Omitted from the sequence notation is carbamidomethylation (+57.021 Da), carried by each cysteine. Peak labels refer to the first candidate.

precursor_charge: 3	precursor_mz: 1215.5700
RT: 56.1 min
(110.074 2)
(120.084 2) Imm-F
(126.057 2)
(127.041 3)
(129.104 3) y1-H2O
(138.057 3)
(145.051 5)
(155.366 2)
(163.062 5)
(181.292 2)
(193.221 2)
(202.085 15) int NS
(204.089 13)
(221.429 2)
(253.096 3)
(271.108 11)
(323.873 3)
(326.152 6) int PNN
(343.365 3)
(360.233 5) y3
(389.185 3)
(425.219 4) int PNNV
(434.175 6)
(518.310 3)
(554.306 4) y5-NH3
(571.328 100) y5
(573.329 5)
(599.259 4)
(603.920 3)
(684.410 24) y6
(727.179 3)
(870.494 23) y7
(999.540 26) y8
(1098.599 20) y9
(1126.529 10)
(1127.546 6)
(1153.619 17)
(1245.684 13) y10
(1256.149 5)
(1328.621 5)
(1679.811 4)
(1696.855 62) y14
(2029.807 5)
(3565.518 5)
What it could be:
- [+43.0058]-MSMKEVDEQMLNVQNKNSSYFVEWIPNNVK: toss-up
Precursor neutral mass: 3643.688 Da

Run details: Origin (species): Homo sapiens. The proteins had been digested by trypsin. Precursors were fragmented using HCD.